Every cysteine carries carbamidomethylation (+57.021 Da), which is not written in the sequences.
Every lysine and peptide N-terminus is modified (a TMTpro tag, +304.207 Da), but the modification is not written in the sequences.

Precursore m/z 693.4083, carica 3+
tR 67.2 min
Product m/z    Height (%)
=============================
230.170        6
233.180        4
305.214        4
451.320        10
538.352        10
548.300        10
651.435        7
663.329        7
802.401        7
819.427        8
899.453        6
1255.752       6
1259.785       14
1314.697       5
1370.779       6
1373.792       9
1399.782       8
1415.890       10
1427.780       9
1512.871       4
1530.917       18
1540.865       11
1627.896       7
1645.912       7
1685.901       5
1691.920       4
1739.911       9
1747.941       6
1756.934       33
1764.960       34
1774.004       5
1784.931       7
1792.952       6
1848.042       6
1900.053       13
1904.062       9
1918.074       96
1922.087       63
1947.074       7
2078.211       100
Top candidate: QDDRPPLTSLLSK
Estimated confidence: 0.99
Modifications: only the fixed ones | Calculated monoisotopic mass: 2077.2028 Da | Error: +0.1 ppm | Explained intensity: 43% | Backbone bonds with an ion: 7 of 12 | Protein match: Cytoskeleton-associated protein 5 (Ckap5, A0A8I6ALB1) | Species: Rattus norvegicus | Measured neutral mass: 2077.203 Da | Residues the ladder does not order: Q1-D2, P5-S9
Fragment annotation: 305.214 = whole tag; 451.320 = y1; 538.352 = y2; 548.300 = b2; 651.435 = y3; 663.329 = b3; 802.401 = b4-NH3; 819.427 = b4; 899.453 = b5-NH3; 1259.785 = y9; 1314.697 = b9; 1399.782 = a10; 1415.890 = y10; 1427.780 = b10; 1512.871 = a11; 1530.917 = y11; 1540.865 = b11; 1627.896 = b12; 2078.211 = precursor

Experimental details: The analysed material came from Rattus norvegicus. The sample: material: hippocampus; time: aged (70 weeks old at start); tmt mix: ethanol gavage and water gavage rats; fraction: 10. The peptides come from proteins digested with trypsin. Which instrument? Q Exactive HF.